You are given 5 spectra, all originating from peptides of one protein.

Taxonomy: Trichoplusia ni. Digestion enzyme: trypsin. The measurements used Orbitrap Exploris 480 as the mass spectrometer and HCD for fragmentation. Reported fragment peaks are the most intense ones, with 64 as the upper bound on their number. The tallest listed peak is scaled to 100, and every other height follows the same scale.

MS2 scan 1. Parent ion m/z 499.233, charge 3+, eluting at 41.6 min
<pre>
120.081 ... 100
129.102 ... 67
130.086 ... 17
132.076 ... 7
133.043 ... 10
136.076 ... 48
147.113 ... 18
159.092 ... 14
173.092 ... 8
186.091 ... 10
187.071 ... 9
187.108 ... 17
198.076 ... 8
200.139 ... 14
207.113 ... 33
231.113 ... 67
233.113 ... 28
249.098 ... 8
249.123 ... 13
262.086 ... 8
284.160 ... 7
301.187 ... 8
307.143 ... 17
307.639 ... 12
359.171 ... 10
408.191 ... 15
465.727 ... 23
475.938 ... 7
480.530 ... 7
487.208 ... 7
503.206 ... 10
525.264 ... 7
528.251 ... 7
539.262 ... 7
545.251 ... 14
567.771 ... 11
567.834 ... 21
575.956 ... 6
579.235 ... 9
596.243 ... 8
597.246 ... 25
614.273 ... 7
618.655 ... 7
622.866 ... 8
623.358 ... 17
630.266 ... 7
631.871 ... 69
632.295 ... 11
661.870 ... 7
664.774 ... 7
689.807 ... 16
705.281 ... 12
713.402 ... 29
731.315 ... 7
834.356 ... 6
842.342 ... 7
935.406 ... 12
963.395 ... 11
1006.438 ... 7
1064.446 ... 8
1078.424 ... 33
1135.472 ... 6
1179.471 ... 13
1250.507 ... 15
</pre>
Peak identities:
Imm-F	120.081
Imm-C(cam)	133.043
b2	200.139
y2	233.113
b3-NH3	284.160
b3	301.187
b8 2+	465.727
b9 2+	539.262
b10 2+	567.771
internal-RC(cam)DF	579.235
internal-PTRC(cam)D	630.266
b11 2+	632.295
b12 2+	689.807
What it could be:
- KATPTRC(cam)DFGEDV (99%)

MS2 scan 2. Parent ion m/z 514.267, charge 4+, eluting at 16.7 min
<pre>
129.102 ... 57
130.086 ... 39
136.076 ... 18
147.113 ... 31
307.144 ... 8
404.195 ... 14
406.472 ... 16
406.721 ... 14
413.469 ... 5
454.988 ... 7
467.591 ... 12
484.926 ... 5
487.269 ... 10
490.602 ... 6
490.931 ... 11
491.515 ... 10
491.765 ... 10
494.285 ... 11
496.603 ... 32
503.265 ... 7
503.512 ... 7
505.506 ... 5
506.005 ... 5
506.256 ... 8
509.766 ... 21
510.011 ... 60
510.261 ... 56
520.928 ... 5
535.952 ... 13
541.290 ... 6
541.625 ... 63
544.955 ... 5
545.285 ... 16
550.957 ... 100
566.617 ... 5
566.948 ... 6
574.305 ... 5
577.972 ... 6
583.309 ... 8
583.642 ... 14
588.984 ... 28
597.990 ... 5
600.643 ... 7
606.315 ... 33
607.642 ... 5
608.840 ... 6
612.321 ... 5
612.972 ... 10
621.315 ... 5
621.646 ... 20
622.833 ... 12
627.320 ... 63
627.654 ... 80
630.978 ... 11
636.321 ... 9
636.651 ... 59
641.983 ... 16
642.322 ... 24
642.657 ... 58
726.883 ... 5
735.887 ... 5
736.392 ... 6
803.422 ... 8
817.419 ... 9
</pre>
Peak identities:
y1-H2O	129.102
y1-NH3	130.086
Imm-Y	136.076
y1	147.113
y2	307.144
y3	404.195
b12 3+	467.591
b4	494.285
b13 3+	496.603
parent-H2O 4+	509.766
parent-NH3 4+	510.011
parent-NH3 4+ iso1	510.261
y13 3+	520.928
b14 3+	550.957
y14 3+	566.617
y14 3+ iso1	566.948
b15 3+	583.309
b15 3+ iso1	583.642
b11 2+	622.833
b16 3+	636.651
b13-NH3 2+	735.887
b13-NH3 2+ iso1	736.392
b14-NH3 2+	817.419
What it could be:
- LSRHVRTHAGERSYPC(cam)K (99%)

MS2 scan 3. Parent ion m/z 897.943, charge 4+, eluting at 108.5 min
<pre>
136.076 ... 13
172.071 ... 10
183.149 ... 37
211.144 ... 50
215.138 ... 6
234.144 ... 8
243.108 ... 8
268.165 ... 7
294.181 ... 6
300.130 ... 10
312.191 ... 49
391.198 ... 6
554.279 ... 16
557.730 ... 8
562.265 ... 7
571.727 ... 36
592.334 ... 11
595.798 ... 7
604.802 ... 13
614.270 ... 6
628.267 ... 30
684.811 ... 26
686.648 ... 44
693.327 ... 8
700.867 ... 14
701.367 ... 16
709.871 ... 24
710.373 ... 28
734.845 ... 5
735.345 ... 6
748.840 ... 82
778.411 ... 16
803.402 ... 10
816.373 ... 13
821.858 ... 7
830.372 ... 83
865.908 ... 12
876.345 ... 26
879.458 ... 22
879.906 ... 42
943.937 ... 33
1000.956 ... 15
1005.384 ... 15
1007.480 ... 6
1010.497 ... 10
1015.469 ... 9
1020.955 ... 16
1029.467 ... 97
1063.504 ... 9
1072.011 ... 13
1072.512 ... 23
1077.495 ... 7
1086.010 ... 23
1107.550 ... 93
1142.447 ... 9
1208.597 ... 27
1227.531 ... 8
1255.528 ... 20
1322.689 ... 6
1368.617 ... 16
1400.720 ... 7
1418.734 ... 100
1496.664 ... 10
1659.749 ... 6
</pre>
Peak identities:
Imm-Y	136.076
internal-NG	172.071
internal-IP-CO	183.149
internal-IP	211.144
internal-LT	215.138
y2	234.144
internal-QN	243.108
internal-GIP	268.165
internal-PLT-H2O	294.181
internal-QNG	300.130
internal-PLT	312.191
internal-QYV	391.198
y10 2+	554.279
b9 2+	571.727
y6	592.334
y11-H2O 2+	595.798
y11 2+	604.802
b10 2+	628.267
b11 2+	684.811
b17 3+	686.648
y13-H2O 2+	700.867
y13-H2O 2+ iso1	701.367
y13 2+	709.871
y13 2+ iso1	710.373
b12 2+	748.840
y7	778.411
b13-NH3 2+	821.858
b13 2+	830.372
b7	876.345
y8	879.458
b14 2+	879.906
b15 2+	943.937
b16 2+	1000.956
b8	1005.384
y9	1010.497
b17-NH3 2+	1020.955
b17 2+	1029.467
b18-NH3 2+	1077.495
b18 2+	1086.010
y10	1107.550
b9	1142.447
y11	1208.597
a10	1227.531
b10	1255.528
b11	1368.617
y13-H2O	1400.720
y13	1418.734
b12	1496.664
b13	1659.749
What it could be:
- NMC(cam)RQADEHILQYVQNGIPLTPMTWSASLSK (99%)

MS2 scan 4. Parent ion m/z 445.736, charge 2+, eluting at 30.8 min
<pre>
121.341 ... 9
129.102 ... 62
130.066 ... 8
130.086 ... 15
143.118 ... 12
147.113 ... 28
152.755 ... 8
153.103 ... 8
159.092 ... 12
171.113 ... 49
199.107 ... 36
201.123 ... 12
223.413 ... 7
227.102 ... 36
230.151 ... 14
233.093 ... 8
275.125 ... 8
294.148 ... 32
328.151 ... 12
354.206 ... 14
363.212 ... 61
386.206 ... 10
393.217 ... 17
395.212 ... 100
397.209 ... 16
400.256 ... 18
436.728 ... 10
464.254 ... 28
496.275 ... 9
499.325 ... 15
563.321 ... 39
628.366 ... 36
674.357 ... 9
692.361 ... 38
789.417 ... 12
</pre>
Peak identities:
y1-H2O	129.102
y1-NH3	130.086
y1	147.113
a2	171.113
b2	199.107
internal-PE	227.102
y2-CH4SO	230.151
y2	294.148
b3	328.151
y7-CH4SO 2+	363.212
y7-H2O 2+	386.206
y3	393.217
y7 2+	395.212
internal-PEVA	397.209
y4-CH4SO	400.256
parent-H2O 2+	436.728
y4	464.254
internal-PEVAV	496.275
y5-CH4SO	499.325
y5	563.321
y6-CH4SO	628.366
y6-H2O	674.357
y6	692.361
y7	789.417
What it could be:
- TPEVAVM(ox)K (99%)

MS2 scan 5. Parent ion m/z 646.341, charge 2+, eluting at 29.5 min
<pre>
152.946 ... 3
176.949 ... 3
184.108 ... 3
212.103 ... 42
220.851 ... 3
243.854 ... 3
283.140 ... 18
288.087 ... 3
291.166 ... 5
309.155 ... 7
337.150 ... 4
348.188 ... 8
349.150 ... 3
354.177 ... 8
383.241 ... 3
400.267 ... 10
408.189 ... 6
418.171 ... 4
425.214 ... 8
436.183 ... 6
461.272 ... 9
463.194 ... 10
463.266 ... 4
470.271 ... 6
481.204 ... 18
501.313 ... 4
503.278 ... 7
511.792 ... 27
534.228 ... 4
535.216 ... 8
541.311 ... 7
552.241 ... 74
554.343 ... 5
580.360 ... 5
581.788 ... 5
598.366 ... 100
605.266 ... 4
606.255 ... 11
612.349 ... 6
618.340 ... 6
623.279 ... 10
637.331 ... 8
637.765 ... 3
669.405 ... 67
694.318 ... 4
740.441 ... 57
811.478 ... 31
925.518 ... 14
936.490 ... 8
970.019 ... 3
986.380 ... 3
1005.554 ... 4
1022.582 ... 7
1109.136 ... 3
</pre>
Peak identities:
internal-PN-CO	184.108
internal-PN	212.103
internal-PNA	283.140
b4-H2O	349.150
internal-PNAA	354.177
y3-NH3	383.241
y3	400.267
internal-PNAAA	425.214
b5-H2O	463.194
y9 2+	463.266
b5	481.204
y4	501.313
y10-NH3 2+	503.278
y10 2+	511.792
b6-H2O	534.228
b6-NH3	535.216
b6	552.241
y5-H2O	580.360
y5	598.366
b7-H2O	605.266
b7-NH3	606.255
b7	623.279
parent-H2O 2+	637.331
y6	669.405
b8	694.318
y7	740.441
y8	811.478
y9	925.518
y10-NH3	1005.554
y10	1022.582
What it could be:
- (pyro)-QGTPNAAAPTPRK (99%)

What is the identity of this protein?
RE1-silencing transcription factor-like isoform X4 (LOC113493546, A0A7E5VGK3).

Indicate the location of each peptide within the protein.
NMCRQADEHILQYVQNGIPLTPMTWSASLSK (78-108), TPEVAVMK (116-123), LSRHVRTHAGERSYPCK (352-368), QGTPNAAAPTPRK (825-837), KATPTRCDFGEDV (1021-1033).

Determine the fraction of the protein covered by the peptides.
82 of 1033 residues, which is 8%.